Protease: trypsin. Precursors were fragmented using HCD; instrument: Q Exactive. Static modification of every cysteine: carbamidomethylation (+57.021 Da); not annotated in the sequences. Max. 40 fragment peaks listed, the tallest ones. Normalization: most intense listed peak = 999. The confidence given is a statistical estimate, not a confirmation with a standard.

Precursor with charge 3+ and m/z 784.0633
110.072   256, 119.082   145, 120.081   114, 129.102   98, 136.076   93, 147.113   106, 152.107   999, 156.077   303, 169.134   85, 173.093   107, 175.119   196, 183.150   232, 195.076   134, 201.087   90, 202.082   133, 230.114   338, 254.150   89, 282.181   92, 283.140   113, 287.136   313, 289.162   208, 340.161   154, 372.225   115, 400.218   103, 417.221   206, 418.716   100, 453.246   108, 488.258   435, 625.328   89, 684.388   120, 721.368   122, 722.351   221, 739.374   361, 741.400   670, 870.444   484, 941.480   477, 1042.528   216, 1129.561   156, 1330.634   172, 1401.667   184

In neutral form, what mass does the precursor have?
The neutral mass is 2349.168 Da, from (m/z − 1.00728) × 3.

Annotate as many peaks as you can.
{"y1 +R": 175.119, "y2 +N": 289.162, "y3 +Q": 417.221, "y4 +A": 488.258, "y6 +GK(+68.03)": 741.400, "y7 +E": 870.444, "y8 +A": 941.480, "y9 +T": 1042.528, "y10 +S": 1129.561, "y12 +SN": 1330.634, "y13 +A": 1401.667, "b2 +TQ": 230.114, "b3 +G": 287.136, "b4 +L": 400.218, "b7 +GPA": 625.328, "b8 +N": 739.374, "b8-H2O": 721.368, "b8-NH3": 722.351, "a4": 372.225, "int(TA)": 173.093, "int(AE)": 201.087, "int(SN)": 202.082, "int(GK(+68.03))": 254.150, "int(PIA)": 282.181, "int(PAN)": 283.140, "int(GPAN)": 340.161, "int(GK(+68.03)AQ)": 453.246}

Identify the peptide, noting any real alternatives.
TQGLGPANPIASNSTAEGK(+68.03)AQNR 99%

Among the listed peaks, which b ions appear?
b2, b3, b4, b7 and b8.

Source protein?
Probable lipoprotein YiaD (yiaD, P37665), residues 188 to 210.